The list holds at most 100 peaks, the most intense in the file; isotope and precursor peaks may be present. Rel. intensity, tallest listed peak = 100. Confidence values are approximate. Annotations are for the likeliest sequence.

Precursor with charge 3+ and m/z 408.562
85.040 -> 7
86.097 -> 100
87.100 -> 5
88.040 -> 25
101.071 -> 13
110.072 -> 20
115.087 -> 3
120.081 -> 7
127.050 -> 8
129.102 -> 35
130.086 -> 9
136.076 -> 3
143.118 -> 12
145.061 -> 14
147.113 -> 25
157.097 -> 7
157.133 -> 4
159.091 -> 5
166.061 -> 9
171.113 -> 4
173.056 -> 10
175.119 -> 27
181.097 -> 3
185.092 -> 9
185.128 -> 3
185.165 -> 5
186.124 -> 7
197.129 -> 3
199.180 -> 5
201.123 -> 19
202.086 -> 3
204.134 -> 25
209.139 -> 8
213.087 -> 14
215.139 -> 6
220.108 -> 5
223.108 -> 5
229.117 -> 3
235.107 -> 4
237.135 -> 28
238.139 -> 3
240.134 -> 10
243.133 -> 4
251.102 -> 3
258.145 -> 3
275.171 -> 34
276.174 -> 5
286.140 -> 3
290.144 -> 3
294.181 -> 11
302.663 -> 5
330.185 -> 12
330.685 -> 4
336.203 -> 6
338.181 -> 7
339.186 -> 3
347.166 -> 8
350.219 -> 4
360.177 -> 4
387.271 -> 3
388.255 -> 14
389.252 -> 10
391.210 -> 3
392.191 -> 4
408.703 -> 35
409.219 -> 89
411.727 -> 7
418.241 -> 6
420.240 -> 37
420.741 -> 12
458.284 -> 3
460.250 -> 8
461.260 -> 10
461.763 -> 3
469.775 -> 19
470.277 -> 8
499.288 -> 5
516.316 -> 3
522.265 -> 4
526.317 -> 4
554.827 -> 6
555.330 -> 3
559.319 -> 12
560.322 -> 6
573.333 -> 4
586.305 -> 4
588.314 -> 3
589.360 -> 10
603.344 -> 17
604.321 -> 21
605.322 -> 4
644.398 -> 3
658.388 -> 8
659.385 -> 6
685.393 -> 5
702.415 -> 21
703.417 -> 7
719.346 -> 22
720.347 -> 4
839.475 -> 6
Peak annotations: 86.10 imm L/I; 420.24 y8++; 129.10 y1-H2O; 275.17 y3; 237.14 int(VH); 88.04 a1; 204.13 y2; 147.11 y1; 702.42 y7; 110.07 imm H; 469.78 y9++; 603.34 y6; 145.06 a2; 388.26 y4; 101.07 imm Q; 143.12 int(GL-CO); 420.74 y8++ 13C; 461.26 y9-NH3++; 173.06 b2; 130.09 y1-NH3; 209.14 int(VH-CO); 470.28 y9++ 13C; 411.73 y8-NH3++; 703.42 y7 13C; 186.12 y2-H2O; 839.48 y8; 554.83 y11++; 336.20 int(VHV); 276.17 y3 13C; 87.10 imm L/I 13C; 499.29 y5-NH3; 685.39 y7-NH3; 350.22 int(LVH); 526.32 y10++; 171.11 int(GL); 522.27 b5; 157.13 int(IA-CO); 555.33 y11++ 13C; 461.76 y9-NH3++ 13C; 286.14 b3; 185.13 int(IA); 258.15 a3; 238.14 int(VH) 13C; 516.32 y5
Sequence: DGLVHVSQIAGK, probability 0.99
PTMs: none; Formula: C53H90N16O17; Theoretical neutral mass: 1222.6670 Da; Bonds covered: 11 of 11; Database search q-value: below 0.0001; Source protein: Polyribonucleotide nucleotidyltransferase (pnp, A1B5P9); Position in protein: 650-661; Organism: Paracoccus denitrificans; Observed mass: 1222.664 Da; Residues whose order the peaks leave open: none

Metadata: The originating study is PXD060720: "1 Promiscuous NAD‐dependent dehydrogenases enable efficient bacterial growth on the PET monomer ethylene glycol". Source organism: Paracoccus denitrificans SD1. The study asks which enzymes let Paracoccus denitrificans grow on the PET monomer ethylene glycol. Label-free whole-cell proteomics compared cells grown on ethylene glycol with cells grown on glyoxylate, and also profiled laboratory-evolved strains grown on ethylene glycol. Experimental condition: material: cells. The proteins were cleaved with trypsin. Instrument: Orbitrap Exploris 480 (fragmentation by HCD).